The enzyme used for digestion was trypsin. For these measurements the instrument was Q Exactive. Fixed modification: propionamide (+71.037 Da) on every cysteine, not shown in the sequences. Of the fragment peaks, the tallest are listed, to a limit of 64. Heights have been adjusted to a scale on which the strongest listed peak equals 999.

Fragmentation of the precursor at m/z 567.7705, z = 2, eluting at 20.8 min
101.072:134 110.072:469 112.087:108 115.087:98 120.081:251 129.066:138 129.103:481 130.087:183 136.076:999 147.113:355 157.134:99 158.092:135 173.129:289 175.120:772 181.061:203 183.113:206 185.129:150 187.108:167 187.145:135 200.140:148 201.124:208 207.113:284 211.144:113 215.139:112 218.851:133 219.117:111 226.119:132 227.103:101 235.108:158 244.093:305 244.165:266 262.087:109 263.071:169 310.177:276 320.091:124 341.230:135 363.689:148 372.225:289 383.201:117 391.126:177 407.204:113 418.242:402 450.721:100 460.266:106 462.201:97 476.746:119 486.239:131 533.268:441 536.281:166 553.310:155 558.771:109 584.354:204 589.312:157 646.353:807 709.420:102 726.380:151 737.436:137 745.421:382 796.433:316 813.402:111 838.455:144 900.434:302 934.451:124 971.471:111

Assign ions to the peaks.
175.120 -> y1 +R | 460.266 -> y3 +WV | 589.312 -> y4 +E | 363.689 -> y5^2+ +H | 813.402 -> y6 +S | 407.204 -> y6^2+ | 900.434 -> y7 +S | 450.721 -> y7^2+ | 971.471 -> y8 +A | 486.239 -> y8^2+ | 235.108 -> b2 +YA | 158.092 -> y1-NH3 | 207.113 -> a2 | 558.771 -> prec-H2O^2+ | 110.072 -> imm H | 112.087 -> imm R-NH3 | 136.076 -> imm Y

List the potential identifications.
YASSHEWVR (99%)

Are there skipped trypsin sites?
None present.

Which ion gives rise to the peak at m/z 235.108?
Peak m/z 235.108 -> b2: the first 2 residues (YA), charge 1+.

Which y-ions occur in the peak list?
y1, y3, y4, y5, y6, y7 and y8.

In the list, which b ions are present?
b2.